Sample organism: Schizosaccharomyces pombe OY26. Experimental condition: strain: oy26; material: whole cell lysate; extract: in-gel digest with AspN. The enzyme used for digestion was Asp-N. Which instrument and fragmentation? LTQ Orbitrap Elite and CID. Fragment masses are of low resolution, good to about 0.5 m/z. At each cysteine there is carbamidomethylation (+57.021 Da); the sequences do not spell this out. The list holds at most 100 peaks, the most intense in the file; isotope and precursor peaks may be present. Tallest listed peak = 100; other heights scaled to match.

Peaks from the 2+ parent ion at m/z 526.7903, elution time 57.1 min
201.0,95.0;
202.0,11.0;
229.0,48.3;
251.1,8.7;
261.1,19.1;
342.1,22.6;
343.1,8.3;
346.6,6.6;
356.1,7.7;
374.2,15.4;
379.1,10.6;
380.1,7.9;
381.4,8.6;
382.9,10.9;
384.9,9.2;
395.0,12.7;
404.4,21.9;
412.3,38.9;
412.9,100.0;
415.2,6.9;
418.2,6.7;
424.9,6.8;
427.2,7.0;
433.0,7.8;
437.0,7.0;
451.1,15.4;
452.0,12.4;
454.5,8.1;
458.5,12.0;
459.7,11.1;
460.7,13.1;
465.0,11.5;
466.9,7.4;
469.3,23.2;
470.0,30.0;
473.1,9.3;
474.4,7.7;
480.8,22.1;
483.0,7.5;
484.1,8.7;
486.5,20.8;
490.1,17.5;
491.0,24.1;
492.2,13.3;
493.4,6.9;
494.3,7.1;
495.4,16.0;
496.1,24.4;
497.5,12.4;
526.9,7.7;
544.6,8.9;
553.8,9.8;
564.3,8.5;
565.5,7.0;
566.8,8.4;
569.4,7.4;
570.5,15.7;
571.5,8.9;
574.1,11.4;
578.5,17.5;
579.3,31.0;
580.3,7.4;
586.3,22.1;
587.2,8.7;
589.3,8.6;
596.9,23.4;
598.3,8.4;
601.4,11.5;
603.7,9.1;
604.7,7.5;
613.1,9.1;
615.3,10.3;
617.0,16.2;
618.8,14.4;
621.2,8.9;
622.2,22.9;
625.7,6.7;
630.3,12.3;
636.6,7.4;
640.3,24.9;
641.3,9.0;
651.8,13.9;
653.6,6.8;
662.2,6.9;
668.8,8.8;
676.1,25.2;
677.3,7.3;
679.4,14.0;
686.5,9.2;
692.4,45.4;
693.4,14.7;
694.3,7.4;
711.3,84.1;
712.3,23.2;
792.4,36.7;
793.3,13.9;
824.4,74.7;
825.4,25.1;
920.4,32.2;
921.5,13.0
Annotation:
  261.1 y2
  374.2 y3
  640.3 y5
  711.3 y6
  824.4 y7
  412.9 y7(2+)
  229.0 b2
  342.1 b3
  792.4 b7
  920.4 b8
  201.0 a2
  641.3 y5 M+1
  712.3 y6 M+1
  793.3 b7 M+1
  825.4 y7 M+1
  921.5 b8 M+1
Candidate: DILAEHLKN - 99%
Formula: C46H77N13O15
Calculated mass: 1051.5662 Da
Error: -0.2 ppm
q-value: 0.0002
Precursor neutral mass: 1051.566 Da